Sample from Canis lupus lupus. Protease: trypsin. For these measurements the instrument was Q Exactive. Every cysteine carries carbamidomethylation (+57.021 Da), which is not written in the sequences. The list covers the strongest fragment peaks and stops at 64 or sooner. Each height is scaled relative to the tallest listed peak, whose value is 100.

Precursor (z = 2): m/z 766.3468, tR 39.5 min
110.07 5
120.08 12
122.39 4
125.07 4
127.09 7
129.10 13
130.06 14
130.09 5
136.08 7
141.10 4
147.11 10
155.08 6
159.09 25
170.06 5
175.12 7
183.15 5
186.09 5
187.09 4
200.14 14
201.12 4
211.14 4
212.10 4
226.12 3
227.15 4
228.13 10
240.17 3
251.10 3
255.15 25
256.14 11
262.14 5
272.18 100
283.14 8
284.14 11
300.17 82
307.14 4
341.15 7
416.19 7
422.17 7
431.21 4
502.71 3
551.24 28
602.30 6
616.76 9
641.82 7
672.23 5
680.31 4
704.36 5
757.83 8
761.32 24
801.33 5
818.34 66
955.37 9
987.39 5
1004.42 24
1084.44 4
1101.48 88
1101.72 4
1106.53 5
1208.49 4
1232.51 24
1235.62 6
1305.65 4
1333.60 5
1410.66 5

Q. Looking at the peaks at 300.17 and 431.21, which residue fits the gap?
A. Difference 131.04, in line with methionine (M) (residue mass 131.04).

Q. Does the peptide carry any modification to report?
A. No, there is none to report.

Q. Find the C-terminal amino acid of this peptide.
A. Lysine (K)

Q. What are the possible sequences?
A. WLMPWGPNQCDK, secure, 99%

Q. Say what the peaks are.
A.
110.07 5 unassigned
120.08 12 unassigned
122.39 4 unassigned
125.07 4 unassigned
127.09 7 int GP-CO
129.10 13 y1-H2O
130.06 14 unassigned
130.09 5 y1-NH3
136.08 7 unassigned
141.10 4 unassigned
147.11 10 y1
155.08 6 int GP
159.09 25 Imm-W
170.06 5 unassigned
175.12 7 unassigned
183.15 5 unassigned
186.09 5 unassigned
187.09 4 unassigned
200.14 14 unassigned
201.12 4 unassigned
211.14 4 unassigned
212.10 4 int PN
226.12 3 unassigned
227.15 4 unassigned
228.13 10 unassigned
240.17 3 unassigned
251.10 3 unassigned
255.15 25 unassigned
256.14 11 int PW-CO
262.14 5 y2
272.18 100 a2
283.14 8 unassigned
284.14 11 int PW
300.17 82 b2
307.14 4 unassigned
341.15 7 unassigned
416.19 7 unassigned
422.17 7 y3
431.21 4 b3
502.71 3 y8 2+
551.24 28 y9 2+
602.30 6 unassigned
616.76 9 y10 2+
641.82 7 unassigned
672.23 5 unassigned
680.31 4 int PWGPNQ
704.36 5 unassigned
757.83 8 precursor-NH3 2+
761.32 24 y6
801.33 5 unassigned
818.34 66 y7
955.37 9 unassigned
987.39 5 y8-NH3
1004.42 24 y8
1084.44 4 y9-NH3
1101.48 88 y9
1101.72 4 unassigned
1106.53 5 unassigned
1208.49 4 unassigned
1232.51 24 y10
1235.62 6 unassigned
1305.65 4 unassigned
1333.60 5 unassigned
1410.66 5 unassigned

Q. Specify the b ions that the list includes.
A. b2 and b3.

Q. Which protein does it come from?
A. Wnt ligand secretion mediator (WLS, A0A8C0PX27), residues 62 to 73.